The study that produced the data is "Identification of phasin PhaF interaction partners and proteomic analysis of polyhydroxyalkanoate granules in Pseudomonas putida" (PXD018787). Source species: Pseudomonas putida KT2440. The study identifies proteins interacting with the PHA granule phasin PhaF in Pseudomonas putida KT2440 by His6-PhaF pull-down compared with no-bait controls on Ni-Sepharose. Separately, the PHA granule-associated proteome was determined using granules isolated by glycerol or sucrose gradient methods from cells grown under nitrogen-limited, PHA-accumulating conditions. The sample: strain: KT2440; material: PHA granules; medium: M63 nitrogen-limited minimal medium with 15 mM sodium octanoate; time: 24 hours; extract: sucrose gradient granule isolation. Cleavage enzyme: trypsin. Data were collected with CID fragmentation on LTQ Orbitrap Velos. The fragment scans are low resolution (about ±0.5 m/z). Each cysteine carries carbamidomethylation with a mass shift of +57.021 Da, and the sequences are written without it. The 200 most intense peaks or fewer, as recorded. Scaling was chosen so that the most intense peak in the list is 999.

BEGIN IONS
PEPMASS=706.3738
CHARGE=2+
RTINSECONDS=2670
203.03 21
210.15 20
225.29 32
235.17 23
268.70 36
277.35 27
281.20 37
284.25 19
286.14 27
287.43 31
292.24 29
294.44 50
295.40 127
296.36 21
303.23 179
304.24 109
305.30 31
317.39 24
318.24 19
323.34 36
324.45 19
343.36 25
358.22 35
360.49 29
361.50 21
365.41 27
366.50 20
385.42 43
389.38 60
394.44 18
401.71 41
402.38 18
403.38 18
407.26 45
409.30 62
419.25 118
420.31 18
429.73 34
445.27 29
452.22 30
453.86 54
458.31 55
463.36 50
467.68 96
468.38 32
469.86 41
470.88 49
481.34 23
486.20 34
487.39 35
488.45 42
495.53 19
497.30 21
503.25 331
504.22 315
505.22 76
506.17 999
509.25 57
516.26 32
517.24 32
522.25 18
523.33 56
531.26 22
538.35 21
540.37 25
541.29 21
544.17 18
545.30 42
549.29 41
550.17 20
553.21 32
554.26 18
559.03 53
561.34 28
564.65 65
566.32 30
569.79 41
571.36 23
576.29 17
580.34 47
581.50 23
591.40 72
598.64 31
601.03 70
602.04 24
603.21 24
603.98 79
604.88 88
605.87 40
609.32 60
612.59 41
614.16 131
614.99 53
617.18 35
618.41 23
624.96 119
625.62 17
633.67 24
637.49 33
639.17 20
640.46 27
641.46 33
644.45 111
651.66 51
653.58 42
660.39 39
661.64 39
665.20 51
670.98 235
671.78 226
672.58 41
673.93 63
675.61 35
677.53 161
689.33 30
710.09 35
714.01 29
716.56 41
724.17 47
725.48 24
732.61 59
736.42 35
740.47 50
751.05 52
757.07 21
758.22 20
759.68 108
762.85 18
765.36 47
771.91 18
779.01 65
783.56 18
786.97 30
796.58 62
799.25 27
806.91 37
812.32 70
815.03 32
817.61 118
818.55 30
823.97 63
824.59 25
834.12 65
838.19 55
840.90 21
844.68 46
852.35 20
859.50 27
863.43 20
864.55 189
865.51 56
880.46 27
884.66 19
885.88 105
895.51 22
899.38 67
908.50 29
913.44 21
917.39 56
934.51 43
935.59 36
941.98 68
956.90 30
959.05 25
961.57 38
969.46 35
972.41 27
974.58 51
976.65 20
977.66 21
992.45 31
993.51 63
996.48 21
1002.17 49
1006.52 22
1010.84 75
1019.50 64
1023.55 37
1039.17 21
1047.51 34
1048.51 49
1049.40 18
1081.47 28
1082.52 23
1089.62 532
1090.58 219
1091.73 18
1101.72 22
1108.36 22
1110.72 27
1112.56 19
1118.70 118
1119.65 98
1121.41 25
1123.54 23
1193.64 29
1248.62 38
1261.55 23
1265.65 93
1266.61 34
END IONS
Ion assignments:
ion	m/z
y_5	549.29
y_8 +PAF	864.55
y_10 +PQ	1089.62
y_11^2+ +H	614.16
b_10	934.51
b_10^2+	467.68
b_11 +I	1047.51
b_12 +A	1118.70
b_13 +F	1265.65
y_5 isotope	550.17
y_8 isotope	865.51
y_10 isotope	1090.58
b_12 isotope	1119.65
b_13 isotope	1266.61
Best match: GGAHPQPAFAIAFK - confident
Formula: C67H98N18O16 | Precursor error: -5.5 ppm | Intensity explained: 15% | Residues whose order the peaks leave open: G1-A3, P5-Q6, P7-F9